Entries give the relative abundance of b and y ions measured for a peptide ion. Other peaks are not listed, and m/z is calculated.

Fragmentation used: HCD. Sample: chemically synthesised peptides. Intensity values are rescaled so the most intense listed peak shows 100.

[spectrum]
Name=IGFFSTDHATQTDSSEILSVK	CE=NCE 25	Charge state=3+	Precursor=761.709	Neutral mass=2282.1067
#1 [147.1128, 6] [y1]
#2 [171.1128, 22] [b2]
#3 [246.1812, 4] [y2]
#4 [318.1812, 32] [b3]
#5 [333.2133, 15] [y3]
#6 [431.7477, 1] [y8^2]
#7 [446.2973, 9] [y4]
#8 [453.2112, 1] [b8^2]
#9 [465.2496, 4] [b4]
#10 [488.7298, 1] [b9^2]
#11 [539.2536, 3] [b10^2]
#12 [539.7850, 2] [y10^2]
#13 [559.3813, 7] [y5]
#14 [603.2829, 6] [b11^2]
#15 [653.8068, 5] [b12^2]
#16 [688.4240, 9] [y6]
#17 [711.3203, 13] [b13^2]
#18 [754.8362, 3] [b14^2]
#19 [758.3861, 5] [y14^2]
#20 [775.4560, 14] [y7]
#21 [815.8996, 5] [y15^2]
#22 [862.4880, 31] [y8]
#23 [862.8735, 4] [b16^2]
#24 [866.4234, 17] [y16^2]
#25 [905.4152, 2] [b8]
#26 [909.9395, 79] [y17^2]
#27 [919.4156, 2] [b17^2]
#28 [975.9576, 3] [b18^2]
#29 [976.4523, 5] [b9]
#30 [977.5150, 21] [y9]
#31 [983.4736, 86] [y18^2]
#32 [1057.0078, 42] [y19^2]
#33 [1077.5000, 19] [b10]
#34 [1078.5626, 26] [y10]
#35 [1085.5186, 100] [y20^2]
#36 [1205.5586, 5] [b11]
#37 [1206.6212, 5] [y11]
#38 [1307.6689, 6] [y12]
#39 [1378.7061, 2] [y13]

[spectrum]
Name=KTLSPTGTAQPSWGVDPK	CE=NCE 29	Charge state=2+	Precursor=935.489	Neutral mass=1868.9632
#1 [147.1128, 4] [y1]
#2 [230.1499, 1] [b2]
#3 [244.1656, 100] [y2]
#4 [343.2340, 1] [b3]
#5 [359.1925, 5] [y3]
#6 [430.2660, 9] [b4]
#7 [515.2824, 5] [y5]
#8 [628.3665, 2] [b6]
#9 [701.3617, 2] [y6]
#10 [706.8621, 1] [b14^2]
#11 [720.8595, 7] [y14^2]
#12 [764.3755, 4] [y15^2]
#13 [813.9097, 1] [b16^2]
#14 [857.4727, 4] [b9]
#15 [885.4465, 17] [y8]
#16 [985.5313, 15] [b10]
#17 [1013.5051, 2] [y9]
#18 [1084.5422, 2] [y10]
#19 [1242.6113, 1] [y12]
#20 [1355.6954, 3] [b13]
#21 [1440.7118, 17] [y14]
#22 [1511.7853, 5] [b15]
#23 [1527.7438, 2] [y15]
#24 [1626.8123, 44] [b16]

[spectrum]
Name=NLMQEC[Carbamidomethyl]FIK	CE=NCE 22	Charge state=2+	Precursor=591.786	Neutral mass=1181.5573
#1 [147.1128, 10] [y1]
#2 [228.1343, 49] [b2]
#3 [260.1969, 5] [y2]
#4 [359.1747, 18] [b3]
#5 [407.2653, 3] [y3]
#6 [412.7022, 2] [y6^2]
#7 [478.2224, 18] [y7^2]
#8 [487.2333, 3] [b4]
#9 [534.7645, 11] [y8^2]
#10 [567.2960, 8] [y4]
#11 [616.2759, 3] [b5]
#12 [696.3385, 17] [y5]
#13 [824.3971, 49] [y6]
#14 [923.3750, 1] [b7]
#15 [955.4376, 100] [y7]
#16 [1036.4591, 3] [b8]
#17 [1068.5216, 1] [y8]

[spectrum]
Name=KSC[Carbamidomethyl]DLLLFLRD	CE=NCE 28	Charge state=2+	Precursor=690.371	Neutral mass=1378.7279
#1 [134.0448, 3] [y1]
#2 [216.1343, 26] [b2]
#3 [290.1459, 21] [y2]
#4 [376.1649, 11] [b3]
#5 [403.2299, 26] [y3]
#6 [491.1919, 47] [b4]
#7 [550.2984, 65] [y4]
#8 [582.8077, 3] [y9^2]
#9 [604.2759, 21] [b5]
#10 [623.8525, 64] [b10^2]
#11 [626.3237, 1] [y10^2]
#12 [663.3824, 79] [y5]
#13 [717.3600, 31] [b6]
#14 [776.4665, 62] [y6]
#15 [830.4440, 29] [b7]
#16 [889.5505, 54] [y7]
#17 [977.5125, 12] [b8]
#18 [1004.5775, 28] [y8]
#19 [1090.5966, 7] [b9]
#20 [1164.6082, 44] [y9]
#21 [1251.6401, 100] [y10]

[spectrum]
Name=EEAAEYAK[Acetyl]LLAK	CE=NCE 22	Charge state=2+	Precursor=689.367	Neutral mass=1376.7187
#1 [147.1128, 13] [y1]
#2 [218.1499, 34] [y2]
#3 [259.0925, 25] [b2]
#4 [330.1296, 18] [b3]
#5 [331.2340, 17] [y3]
#6 [401.1667, 13] [b4]
#7 [424.7657, 3] [y7^2]
#8 [444.3181, 19] [y4]
#9 [489.2870, 4] [y8^2]
#10 [524.8055, 8] [y9^2]
#11 [530.2093, 16] [b5]
#12 [560.3240, 12] [y10^2]
#13 [614.4236, 31] [y5]
#14 [624.8453, 2] [y11^2]
#15 [685.4607, 64] [y6]
#16 [693.2726, 8] [b6]
#17 [764.3098, 6] [b7]
#18 [848.5240, 100] [y7]
#19 [934.4153, 5] [b8]
#20 [977.5666, 63] [y8]
#21 [1047.4993, 6] [b9]
#22 [1048.6038, 29] [y9]
#23 [1119.6409, 36] [y10]
#24 [1160.5834, 11] [b10]
#25 [1231.6205, 5] [b11]

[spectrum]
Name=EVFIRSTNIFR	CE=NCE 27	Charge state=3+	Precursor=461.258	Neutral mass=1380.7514
#1 [175.1190, 4] [y1]
#2 [229.1183, 3] [b2]
#3 [322.1874, 14] [y2]
#4 [323.1896, 2] [b5^2]
#5 [435.2714, 9] [y3]
#6 [447.2512, 38] [y7^2]
#7 [503.7932, 38] [y8^2]
#8 [549.3143, 11] [y4]
#9 [577.3275, 100] [y9^2]
#10 [626.8617, 4] [y10^2]
#11 [650.3621, 2] [y5]
#12 [737.3940, 2] [y6]

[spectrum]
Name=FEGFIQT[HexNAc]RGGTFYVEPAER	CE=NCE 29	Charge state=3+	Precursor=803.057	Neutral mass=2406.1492
#1 [175.1190, 23] [y1]
#2 [277.1183, 63] [b2]
#3 [334.1397, 28] [b3]
#4 [432.2165, 5] [y7^2]
#5 [472.2514, 100] [y4]
#6 [481.2082, 9] [b4]
#7 [601.2940, 33] [y5]
#8 [691.3466, 6] [y12^2]
#9 [700.3624, 43] [y6]
#10 [863.4258, 52] [y7]
#11 [907.4394, 59] [y14^2]
#12 [963.9814, 42] [y15^2]
#13 [1010.4942, 10] [y8]
#14 [1066.0264, 86] [y17^2]